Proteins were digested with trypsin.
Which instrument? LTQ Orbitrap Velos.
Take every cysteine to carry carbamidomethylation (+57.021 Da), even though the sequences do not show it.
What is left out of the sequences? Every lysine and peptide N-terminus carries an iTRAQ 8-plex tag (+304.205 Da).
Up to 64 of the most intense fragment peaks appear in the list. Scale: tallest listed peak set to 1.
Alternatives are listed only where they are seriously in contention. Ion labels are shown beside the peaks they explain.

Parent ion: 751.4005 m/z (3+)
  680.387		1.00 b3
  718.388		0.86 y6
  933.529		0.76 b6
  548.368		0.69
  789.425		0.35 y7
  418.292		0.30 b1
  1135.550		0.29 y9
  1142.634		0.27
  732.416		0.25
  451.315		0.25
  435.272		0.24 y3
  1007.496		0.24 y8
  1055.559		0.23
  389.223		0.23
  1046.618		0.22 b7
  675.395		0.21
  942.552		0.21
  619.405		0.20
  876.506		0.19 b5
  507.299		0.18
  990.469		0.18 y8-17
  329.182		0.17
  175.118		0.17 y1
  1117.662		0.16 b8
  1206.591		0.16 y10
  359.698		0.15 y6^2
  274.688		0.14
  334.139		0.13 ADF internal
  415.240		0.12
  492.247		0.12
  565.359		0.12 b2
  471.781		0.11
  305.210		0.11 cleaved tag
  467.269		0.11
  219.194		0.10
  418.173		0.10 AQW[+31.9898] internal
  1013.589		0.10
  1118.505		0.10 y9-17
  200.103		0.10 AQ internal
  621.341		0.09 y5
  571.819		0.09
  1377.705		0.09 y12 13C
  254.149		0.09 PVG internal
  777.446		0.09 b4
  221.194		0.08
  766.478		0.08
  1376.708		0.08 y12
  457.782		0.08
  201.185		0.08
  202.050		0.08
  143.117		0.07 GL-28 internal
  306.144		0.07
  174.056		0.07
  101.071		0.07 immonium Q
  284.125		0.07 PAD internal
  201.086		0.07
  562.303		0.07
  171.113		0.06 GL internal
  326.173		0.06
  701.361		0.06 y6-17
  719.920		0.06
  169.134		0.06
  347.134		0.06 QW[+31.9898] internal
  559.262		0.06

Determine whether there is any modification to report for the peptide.
Yes: dioxidation on W10.

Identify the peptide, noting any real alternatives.
IFDPVGLAQW[+31.9898]APADFLR
Chance of being right: 0.90

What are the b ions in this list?
b1, b2, b3, b4, b5, b6, b7 and b8.

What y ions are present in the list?
y1, y3, y5, y6, y7, y8, y9, y10 and y12.

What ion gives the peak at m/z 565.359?
m/z 565.359 corresponds to b2, i.e. the first 2 residues (IF), charge 1+.

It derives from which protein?
Fucoxanthin chlorophyll a/c protein, deviant (PHATRDRAFT_48798, B7G8E5), residues 51 to 67.